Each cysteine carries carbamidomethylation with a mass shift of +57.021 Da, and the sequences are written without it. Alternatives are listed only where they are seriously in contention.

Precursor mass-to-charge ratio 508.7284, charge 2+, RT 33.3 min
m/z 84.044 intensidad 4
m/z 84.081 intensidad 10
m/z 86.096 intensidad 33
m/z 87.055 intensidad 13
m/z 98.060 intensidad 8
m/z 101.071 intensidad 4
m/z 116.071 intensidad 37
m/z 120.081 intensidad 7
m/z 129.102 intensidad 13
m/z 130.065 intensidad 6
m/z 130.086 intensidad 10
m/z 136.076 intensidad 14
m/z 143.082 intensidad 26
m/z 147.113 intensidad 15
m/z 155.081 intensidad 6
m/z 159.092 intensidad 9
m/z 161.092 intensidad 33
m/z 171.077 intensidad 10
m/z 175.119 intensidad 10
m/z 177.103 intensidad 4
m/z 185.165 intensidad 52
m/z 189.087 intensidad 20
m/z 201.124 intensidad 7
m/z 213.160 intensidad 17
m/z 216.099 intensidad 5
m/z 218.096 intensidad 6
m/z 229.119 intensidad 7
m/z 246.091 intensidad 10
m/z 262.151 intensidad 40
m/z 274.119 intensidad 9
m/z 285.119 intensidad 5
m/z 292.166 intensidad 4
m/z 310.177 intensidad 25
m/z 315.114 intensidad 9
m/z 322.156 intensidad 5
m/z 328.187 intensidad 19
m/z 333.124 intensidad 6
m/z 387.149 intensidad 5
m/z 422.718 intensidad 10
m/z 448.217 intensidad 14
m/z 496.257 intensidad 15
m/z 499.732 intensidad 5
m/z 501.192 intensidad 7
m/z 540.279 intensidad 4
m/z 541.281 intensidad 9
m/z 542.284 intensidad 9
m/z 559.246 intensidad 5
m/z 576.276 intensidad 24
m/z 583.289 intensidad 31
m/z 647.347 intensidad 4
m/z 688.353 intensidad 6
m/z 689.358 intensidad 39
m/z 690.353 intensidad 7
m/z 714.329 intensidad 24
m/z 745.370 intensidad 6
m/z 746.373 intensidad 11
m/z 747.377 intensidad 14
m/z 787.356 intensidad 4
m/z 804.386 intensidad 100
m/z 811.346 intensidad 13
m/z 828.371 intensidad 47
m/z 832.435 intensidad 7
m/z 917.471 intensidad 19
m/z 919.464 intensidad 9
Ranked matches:
1. STNMSWYK (prob. 99%)
Modified residues: none
Elemental formula: C45H65N11O14S
Theoretical neutral mass: 1015.4433 Da
Explained intensity: 34%
Bonds covered: 6 of 7
Source protein: Elongation factor 1-alpha (TGME49_286420, A0A125YKL3)
Protein's organism: Toxoplasma gondii
Annotated peaks: y1 = 147.113, y2 = 310.177, y3 = 496.257, y4 = 583.289, y5 = 714.329, y6 = 828.371, b2 = 189.087, y1-H2O = 129.102, y1-NH3 = 130.086, y2-H2O = 292.166, y6-NH3 = 811.346, b2-H2O = 171.077, b3-H2O = 285.119, a2 = 161.092, int. NMS-H2O = 315.114, int. NMS = 333.124, Imm-K-NH3 = 84.081, Imm-N = 87.055, Imm-Y = 136.076, Imm-W = 159.092

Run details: The sample originates from Toxoplasma gondii ME49. Experimental condition: strain: ME49; extract: in-gel tryptic digest. The peptides come from proteins digested with trypsin. Acquired on Orbitrap Eclipse.